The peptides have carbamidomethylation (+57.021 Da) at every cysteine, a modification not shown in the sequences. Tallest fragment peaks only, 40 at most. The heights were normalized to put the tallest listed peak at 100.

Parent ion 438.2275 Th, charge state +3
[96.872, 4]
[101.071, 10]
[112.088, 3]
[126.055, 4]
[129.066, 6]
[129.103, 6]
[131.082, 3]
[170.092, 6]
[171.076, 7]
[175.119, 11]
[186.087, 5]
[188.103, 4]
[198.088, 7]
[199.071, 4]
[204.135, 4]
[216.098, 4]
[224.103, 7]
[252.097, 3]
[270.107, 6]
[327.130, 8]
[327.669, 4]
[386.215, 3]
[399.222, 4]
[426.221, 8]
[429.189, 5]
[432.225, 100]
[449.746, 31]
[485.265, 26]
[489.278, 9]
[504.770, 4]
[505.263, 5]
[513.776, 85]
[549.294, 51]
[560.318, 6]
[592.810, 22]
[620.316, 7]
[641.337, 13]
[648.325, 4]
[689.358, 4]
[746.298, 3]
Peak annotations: 101.071 is a1 | 112.088 is immonium R-NH3 | 129.066 is internal-AG | 175.119 is y1 | 188.103 is a2 | 198.088 is b2-H2O | 199.071 is b2-NH3 | 216.098 is b2 | 270.107 is b3-NH3 | 327.130 is b4-NH3 | 327.669 is b7-H2O^2+ | 386.215 is y3 | 399.222 is y7^2+ | 432.225 is precursor-H2O^3+ | 449.746 is y8^2+ | 485.265 is y9^2+ | 504.770 is y10-H2O^2+ | 505.263 is y10-NH3^2+ | 513.776 is y10^2+ | 549.294 is y11^2+ | 592.810 is y12^2+ | 641.337 is y6
Putative IDs:
1. QSAGATRPTGPNR	almost certain
Mods: none
Molecular formula: C52H89N21O19
Calculated mass: 1311.6644 Da
Error: -2.8 ppm
Explained intensity: 82%
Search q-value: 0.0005

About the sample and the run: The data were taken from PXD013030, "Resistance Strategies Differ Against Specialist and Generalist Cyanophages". The sample: organism: Synechococcus; treatment: cyanophage infection. The enzyme used for digestion was trypsin. Spectra were acquired by HCD fragmentation; the instrument was Q Exactive.